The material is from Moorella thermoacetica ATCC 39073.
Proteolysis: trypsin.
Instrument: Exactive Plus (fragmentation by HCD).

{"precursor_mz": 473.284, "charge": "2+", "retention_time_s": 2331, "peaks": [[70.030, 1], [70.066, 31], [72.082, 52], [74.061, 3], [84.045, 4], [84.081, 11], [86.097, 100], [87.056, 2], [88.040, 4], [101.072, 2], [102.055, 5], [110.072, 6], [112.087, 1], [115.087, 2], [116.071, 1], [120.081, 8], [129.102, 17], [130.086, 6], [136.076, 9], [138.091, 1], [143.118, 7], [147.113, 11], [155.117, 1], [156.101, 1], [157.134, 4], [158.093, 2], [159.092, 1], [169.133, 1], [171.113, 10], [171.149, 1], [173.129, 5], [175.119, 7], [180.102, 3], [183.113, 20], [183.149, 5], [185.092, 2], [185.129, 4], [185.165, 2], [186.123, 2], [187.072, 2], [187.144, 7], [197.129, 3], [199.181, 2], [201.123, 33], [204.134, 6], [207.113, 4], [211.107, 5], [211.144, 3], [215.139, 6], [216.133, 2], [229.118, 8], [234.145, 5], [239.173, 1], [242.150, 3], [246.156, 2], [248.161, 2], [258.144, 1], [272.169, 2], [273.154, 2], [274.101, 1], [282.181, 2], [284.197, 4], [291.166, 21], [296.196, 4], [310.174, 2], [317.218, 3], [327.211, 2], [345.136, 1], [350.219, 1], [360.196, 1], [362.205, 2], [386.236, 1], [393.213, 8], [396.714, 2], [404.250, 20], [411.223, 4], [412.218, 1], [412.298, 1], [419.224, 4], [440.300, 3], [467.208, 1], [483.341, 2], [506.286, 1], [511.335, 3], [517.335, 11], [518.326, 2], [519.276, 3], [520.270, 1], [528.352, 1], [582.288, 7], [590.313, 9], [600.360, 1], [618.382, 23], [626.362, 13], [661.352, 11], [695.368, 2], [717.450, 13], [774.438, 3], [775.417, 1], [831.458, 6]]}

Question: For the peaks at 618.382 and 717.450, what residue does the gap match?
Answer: The gap amounts to 99.068; the matching residue is valine (V) at residue mass 99.068.

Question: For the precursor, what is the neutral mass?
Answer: It is 944.553 Da, since (m/z − 1.00728) × 2 gives that value.

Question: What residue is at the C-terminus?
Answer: The residue is lysine (K).

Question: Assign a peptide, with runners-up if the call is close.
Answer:
1. EVVTLIGSK | 99%

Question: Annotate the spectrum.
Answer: 72.08 Imm-V, 74.06 Imm-T, 84.05 Imm-E-H2O, 84.08 Imm-K-NH3, 86.10 Imm-L/I, 102.06 a1, 129.10 y1-H2O, 130.09 y1-NH3, 143.12 internal-IG-CO, 147.11 y1, 171.11 internal-IG, 187.14 internal-TL-CO, 197.13 internal-TL-H2O, 201.12 a2, 211.11 b2-H2O, 215.14 internal-TL, 216.13 y2-H2O, 229.12 b2, 234.15 y2, 258.14 internal-IGS, 273.15 y3-H2O, 284.20 internal-LIG, 291.17 y3, 310.17 b3-H2O, 386.24 y4-H2O, 404.25 y4, 411.22 b4-H2O, 517.34 y5, 618.38 y6, 717.45 y7
Another precursor seems to contribute: RAVLADPLYGNTK/3 at m/z 473.27, with 248.16 y2, 362.21 y3, 419.22 y4, 440.30 b4, 511.34 b5, 582.29 y5, 626.36 b6, 695.37 y6